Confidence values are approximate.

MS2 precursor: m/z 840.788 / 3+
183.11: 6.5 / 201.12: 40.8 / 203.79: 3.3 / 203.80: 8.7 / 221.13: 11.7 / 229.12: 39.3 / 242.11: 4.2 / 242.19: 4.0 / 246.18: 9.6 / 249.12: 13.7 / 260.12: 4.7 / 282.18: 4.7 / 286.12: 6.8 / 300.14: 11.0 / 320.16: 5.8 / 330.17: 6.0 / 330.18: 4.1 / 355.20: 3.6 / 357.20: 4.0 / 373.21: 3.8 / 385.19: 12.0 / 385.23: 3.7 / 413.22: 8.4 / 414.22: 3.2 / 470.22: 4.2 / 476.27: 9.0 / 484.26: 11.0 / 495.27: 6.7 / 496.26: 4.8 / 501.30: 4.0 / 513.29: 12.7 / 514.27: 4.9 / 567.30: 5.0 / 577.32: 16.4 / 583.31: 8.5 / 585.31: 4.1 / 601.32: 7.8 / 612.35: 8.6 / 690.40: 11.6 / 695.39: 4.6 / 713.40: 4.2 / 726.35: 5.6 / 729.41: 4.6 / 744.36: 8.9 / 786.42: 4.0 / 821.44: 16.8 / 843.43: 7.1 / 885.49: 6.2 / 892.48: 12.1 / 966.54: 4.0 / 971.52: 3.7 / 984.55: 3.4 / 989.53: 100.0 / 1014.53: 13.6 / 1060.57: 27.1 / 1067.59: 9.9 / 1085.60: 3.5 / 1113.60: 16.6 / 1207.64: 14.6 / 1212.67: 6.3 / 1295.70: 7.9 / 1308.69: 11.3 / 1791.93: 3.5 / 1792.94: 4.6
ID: VETGTLKPGMVVTFAPAMLTTEVK [0.99]
Formula: C113H190N26O34S2; Monoisotopic mass: 2519.3379 Da; Share of listed intensity explained: 81%; Bond coverage: 17 of 23; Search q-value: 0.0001; Measured neutral mass: 2519.342 Da; Residues the ladder does not order: V1-E2, T5-L6, P8-M10, T21-E22, V23-K24
Fragment matches:
- a2, 201.12
- int(TF-CO), 221.13
- b2, 229.12
- int(TGT-H2O), 242.11
- int(LK), 242.19
- y2, 246.18
- int(TF), 249.12
- int(TGT), 260.12
- int(PGM), 286.12
- int(PAM), 300.14
- int(TFA), 320.16
- b3, 330.17
- int(TGTL), 373.21
- int(PGMV), 385.19
- int(PAML), 413.22
- int(KPGM), 414.22
- b5-H2O, 470.22
- y4, 476.27
- int(PGMVV), 484.26
- y9²⁺, 495.27
- int(PAMLT), 514.27
- y5, 577.32
- b6-H2O, 583.31
- int(PGMVVT), 585.31
- b6, 601.32
- y6, 690.40
- b7, 729.41
- y7, 821.44
- y8, 892.48
- y9-H2O, 971.52
- y9, 989.53
- b10, 1014.53
- y10, 1060.57
- y20²⁺, 1067.59
- a11, 1085.60
- b11, 1113.60
- y11, 1207.64
- b12, 1212.67
- b13-H2O, 1295.70
- y12, 1308.69
- y17, 1791.93
- y17+i, 1792.94

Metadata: Peptides were produced with trypsin as the protease. The instrument in this experiment was Q Exactive.